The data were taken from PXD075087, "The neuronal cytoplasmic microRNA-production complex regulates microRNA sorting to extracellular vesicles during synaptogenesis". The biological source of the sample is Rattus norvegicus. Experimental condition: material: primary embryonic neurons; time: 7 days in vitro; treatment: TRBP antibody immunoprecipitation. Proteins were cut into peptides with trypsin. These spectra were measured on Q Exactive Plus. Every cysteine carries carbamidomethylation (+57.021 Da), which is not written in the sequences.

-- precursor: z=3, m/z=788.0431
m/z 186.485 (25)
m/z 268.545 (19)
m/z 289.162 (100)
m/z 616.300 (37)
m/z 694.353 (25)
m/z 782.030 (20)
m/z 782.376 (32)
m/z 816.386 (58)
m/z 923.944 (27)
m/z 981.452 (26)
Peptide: ETGLDSKEDENILSGDRVDGGR [60%]
Precursor neutral mass: 2361.107 Da
Identified fragments:
289.162 → y3
694.353 → y13++
782.030 → prec-H2O+++
782.376 → prec-NH3+++
816.386 → y15++
923.944 → y17++
981.452 → y18++